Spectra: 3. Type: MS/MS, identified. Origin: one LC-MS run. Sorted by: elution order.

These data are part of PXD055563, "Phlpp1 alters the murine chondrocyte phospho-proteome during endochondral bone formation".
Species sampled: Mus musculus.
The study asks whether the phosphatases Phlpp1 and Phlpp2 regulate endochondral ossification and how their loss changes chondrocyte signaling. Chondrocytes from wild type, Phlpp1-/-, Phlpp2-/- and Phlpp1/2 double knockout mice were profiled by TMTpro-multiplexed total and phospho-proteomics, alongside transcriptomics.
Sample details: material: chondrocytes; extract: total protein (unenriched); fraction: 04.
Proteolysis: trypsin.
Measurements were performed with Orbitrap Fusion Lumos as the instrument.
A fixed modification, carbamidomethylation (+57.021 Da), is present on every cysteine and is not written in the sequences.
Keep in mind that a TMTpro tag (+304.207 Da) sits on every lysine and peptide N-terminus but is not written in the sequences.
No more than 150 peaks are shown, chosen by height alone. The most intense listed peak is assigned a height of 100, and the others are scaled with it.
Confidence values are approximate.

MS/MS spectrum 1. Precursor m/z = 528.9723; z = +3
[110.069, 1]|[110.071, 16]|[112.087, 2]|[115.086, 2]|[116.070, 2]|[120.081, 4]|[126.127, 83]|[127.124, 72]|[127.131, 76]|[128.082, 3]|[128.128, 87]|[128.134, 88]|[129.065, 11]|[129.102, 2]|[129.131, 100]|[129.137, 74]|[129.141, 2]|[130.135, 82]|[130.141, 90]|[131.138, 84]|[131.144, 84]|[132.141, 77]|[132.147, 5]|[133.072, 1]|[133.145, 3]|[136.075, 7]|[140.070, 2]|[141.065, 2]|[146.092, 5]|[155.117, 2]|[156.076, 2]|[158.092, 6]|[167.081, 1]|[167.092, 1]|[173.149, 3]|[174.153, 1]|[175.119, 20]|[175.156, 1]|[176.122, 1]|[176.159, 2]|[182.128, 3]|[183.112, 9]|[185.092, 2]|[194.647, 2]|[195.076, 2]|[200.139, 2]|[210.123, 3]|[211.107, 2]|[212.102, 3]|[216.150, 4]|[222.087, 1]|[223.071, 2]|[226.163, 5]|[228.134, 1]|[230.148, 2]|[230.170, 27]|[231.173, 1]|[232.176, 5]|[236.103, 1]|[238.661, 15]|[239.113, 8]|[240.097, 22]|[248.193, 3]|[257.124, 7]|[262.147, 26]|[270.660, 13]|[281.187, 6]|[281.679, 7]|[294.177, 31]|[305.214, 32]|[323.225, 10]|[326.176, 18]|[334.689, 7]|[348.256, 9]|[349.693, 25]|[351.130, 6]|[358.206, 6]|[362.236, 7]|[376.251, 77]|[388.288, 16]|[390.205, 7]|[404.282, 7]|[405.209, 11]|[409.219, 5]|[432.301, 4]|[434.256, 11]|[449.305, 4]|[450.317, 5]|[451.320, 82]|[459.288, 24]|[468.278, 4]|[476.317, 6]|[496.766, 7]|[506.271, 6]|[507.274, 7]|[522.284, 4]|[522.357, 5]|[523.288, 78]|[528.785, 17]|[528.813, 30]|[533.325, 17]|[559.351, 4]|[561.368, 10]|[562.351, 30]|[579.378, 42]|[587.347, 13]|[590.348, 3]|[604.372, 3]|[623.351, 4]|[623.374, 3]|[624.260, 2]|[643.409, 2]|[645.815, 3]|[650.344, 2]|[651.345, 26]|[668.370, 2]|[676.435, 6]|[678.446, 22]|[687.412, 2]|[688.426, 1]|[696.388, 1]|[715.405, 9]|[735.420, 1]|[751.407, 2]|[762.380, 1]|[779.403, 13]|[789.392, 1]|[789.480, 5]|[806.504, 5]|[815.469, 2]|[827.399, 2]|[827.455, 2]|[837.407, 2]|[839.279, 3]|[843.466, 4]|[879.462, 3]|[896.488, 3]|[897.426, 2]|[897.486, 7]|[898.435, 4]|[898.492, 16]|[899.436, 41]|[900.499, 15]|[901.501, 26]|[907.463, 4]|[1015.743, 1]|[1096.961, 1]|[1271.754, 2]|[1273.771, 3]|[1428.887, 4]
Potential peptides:
1. AM(ox)QQQVQK (99%)
What each peak is:
  126.127 tag reporter
  127.124 tag reporter
  127.131 tag reporter
  128.128 tag reporter
  128.134 tag reporter
  129.131 tag reporter
  129.137 tag reporter
  129.141 tag reporter
  130.135 tag reporter
  130.141 tag reporter
  131.138 tag reporter
  131.144 tag reporter
  132.141 tag reporter
  132.147 tag reporter
  133.145 tag reporter
  226.163 y(1)++
  281.679 y(2)-NH3++
  305.214 intact tag
  348.256 a(1)
  376.251 b(1)
  451.320 y(1)
  459.288 b(2)-CH4SO
  523.288 b(2)
  561.368 y(2)-H2O
  562.351 y(2)-NH3
  579.378 y(2)
  587.347 b(3)-CH4SO
  623.351 a(3)
  651.345 b(3)
  678.446 y(3)
  715.405 b(4)-CH4SO
  751.407 a(4)
  762.380 b(4)-NH3
  779.403 b(4)
  789.480 y(4)-NH3
  806.504 y(4)
  843.466 b(5)-CH4SO
  879.462 a(5)
  907.463 b(5)

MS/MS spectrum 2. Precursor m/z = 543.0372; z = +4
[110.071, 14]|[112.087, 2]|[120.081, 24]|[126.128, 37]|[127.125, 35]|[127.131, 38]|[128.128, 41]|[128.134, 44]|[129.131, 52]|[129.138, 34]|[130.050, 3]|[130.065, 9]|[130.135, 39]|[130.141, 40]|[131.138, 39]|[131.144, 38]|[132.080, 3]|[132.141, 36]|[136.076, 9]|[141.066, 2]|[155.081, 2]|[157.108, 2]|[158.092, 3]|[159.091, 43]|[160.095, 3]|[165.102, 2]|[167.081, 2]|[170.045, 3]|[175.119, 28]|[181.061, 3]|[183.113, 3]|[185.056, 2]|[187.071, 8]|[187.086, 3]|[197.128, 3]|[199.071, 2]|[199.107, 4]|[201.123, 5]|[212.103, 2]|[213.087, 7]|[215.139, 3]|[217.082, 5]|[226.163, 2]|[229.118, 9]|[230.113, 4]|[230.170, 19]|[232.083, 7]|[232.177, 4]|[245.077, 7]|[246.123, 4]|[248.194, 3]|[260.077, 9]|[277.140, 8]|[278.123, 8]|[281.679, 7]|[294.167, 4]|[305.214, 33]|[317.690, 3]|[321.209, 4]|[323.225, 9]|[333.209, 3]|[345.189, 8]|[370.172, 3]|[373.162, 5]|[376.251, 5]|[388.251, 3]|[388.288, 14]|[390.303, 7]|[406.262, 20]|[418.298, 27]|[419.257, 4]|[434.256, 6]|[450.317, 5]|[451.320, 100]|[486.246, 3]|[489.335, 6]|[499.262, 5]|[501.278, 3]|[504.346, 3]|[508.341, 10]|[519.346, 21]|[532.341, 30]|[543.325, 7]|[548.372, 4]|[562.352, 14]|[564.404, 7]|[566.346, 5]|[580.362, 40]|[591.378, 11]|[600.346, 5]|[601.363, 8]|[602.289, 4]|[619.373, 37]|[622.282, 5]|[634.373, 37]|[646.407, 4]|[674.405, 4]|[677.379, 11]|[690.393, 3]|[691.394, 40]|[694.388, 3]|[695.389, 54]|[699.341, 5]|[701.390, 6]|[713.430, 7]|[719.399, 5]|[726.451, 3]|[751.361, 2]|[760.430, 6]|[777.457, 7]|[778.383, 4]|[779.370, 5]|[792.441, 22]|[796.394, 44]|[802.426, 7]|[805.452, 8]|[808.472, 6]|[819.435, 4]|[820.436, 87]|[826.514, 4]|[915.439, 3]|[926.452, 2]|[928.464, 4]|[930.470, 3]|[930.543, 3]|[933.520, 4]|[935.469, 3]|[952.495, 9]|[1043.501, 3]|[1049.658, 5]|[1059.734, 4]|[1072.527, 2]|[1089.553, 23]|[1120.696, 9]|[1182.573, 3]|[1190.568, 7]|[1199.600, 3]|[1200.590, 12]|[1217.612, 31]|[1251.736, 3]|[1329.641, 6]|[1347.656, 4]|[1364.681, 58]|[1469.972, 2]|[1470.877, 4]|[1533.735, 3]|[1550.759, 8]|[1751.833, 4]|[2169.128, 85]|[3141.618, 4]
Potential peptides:
1. LNSWFQHRPPGASPDR (99%)
What each peak is:
  110.071 immonium H
  112.087 immonium R-NH3
  120.081 immonium F
  126.128 tag reporter
  127.125 tag reporter
  127.131 tag reporter
  128.128 tag reporter
  128.134 tag reporter
  129.131 tag reporter
  129.138 tag reporter
  130.135 tag reporter
  130.141 tag reporter
  131.138 tag reporter
  131.144 tag reporter
  132.141 tag reporter
  157.108 y(1)-H2O
  158.092 y(1)-NH3
  159.091 immonium W
  160.095 immonium W isotope
  175.119 y(1)
  305.214 intact tag
  370.172 y(3)-NH3
  390.303 a(1)
  418.298 b(1)
  504.346 a(2)
  532.341 b(2)
  591.378 a(3)
  601.363 b(3)-H2O
  602.289 y(6)
  619.373 b(3)
  699.341 y(7)
  777.457 a(4)
  778.383 y(8)-H2O
  779.370 y(8)-NH3
  796.394 y(8)
  805.452 b(4)
  935.469 y(9)-NH3
  952.495 y(9)
  1072.527 y(10)-NH3
  1089.553 y(10)
  1199.600 y(11)-H2O
  1217.612 y(11)
  1347.656 y(12)-NH3
  1364.681 y(12)
  1533.735 y(13)-NH3
  1550.759 y(13)
  1751.833 y(15)
  2169.128 parent

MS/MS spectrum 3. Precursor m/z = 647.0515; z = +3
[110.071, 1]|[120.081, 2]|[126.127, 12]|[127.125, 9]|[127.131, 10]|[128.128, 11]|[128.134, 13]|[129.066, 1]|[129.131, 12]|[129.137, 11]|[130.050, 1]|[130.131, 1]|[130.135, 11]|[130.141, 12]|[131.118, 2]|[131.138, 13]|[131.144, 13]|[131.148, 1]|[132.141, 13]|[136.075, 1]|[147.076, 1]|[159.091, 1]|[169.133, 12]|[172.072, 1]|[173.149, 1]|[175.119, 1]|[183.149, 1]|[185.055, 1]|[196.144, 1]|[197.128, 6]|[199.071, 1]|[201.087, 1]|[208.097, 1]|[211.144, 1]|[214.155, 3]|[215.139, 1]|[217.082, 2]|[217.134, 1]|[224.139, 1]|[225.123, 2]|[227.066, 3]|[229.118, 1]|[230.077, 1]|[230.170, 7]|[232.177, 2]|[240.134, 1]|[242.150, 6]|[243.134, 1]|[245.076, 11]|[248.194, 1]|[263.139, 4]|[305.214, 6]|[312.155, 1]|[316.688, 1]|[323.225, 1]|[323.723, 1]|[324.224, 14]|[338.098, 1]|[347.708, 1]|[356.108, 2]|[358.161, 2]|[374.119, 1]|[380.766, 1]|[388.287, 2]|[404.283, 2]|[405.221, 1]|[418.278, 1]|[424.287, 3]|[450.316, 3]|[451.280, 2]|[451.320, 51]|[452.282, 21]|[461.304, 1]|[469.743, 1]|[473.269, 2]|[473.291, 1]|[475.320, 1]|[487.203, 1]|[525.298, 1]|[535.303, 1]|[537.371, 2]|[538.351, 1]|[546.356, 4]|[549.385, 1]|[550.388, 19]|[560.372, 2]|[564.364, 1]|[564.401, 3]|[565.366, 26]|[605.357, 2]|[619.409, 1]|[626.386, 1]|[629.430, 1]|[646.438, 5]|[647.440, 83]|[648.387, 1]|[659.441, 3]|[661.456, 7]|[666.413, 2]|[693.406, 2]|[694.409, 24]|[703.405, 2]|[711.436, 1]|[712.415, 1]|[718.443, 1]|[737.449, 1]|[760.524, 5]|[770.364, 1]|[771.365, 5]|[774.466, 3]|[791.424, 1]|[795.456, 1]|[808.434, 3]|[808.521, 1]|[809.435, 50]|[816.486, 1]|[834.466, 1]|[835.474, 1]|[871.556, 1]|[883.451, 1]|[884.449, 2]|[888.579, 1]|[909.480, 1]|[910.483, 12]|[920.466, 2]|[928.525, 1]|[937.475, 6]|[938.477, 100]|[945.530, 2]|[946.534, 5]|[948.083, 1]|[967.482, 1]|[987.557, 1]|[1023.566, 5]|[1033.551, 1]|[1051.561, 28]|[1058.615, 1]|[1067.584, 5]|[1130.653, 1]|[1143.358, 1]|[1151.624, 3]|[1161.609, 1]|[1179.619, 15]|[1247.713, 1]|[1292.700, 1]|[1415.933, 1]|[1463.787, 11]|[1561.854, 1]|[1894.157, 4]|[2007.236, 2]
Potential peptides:
1. FIEDELQIPVK (99%)
What each peak is:
  120.081 immonium F
  126.127 tag reporter
  127.125 tag reporter
  127.131 tag reporter
  128.128 tag reporter
  128.134 tag reporter
  129.131 tag reporter
  129.137 tag reporter
  130.131 tag reporter
  130.135 tag reporter
  130.141 tag reporter
  131.138 tag reporter
  131.144 tag reporter
  131.148 tag reporter
  132.141 tag reporter
  169.133 internal PV-CO
  183.149 internal IP-CO
  197.128 internal PV
  211.144 internal IP
  214.155 internal LQ-CO
  215.139 internal IE-CO
  217.082 internal ED-CO
  225.123 internal IE-H2O
  227.066 internal ED-H2O
  242.150 internal LQ
  243.134 internal IE
  245.076 internal ED
  305.214 intact tag
  324.224 y(3)++
  356.108 internal EDE-H2O
  358.161 internal IED
  374.119 internal EDE
  380.766 y(4)++
  424.287 a(1)
  451.320 y(1)
  452.282 b(1)
  487.203 internal IEDE
  537.371 a(2)
  550.388 y(2)
  565.366 b(2)
  629.430 y(3)-H2O
  666.413 a(3)
  694.409 b(3)
  760.524 y(4)
  791.424 b(4)-H2O
  809.435 b(4)
  871.556 y(5)-NH3
  888.579 y(5)
  910.483 a(5)
  920.466 b(5)-H2O
  938.477 b(5)
  1023.566 a(6)
  1033.551 b(6)-H2O
  1051.561 b(6)
  1151.624 a(7)
  1161.609 b(7)-H2O
  1179.619 b(7)
  1292.700 b(8)
Likely also present: VAAIDNGLAFPLK, 3+, precursor 646.40. Ions: b(2) 475.320, b(3) 546.356, y(2) 564.401, b(4) 659.441, y(3) 661.456, b(5) 774.466, y(4) 808.521, b(7) 945.530, b(8) 1058.615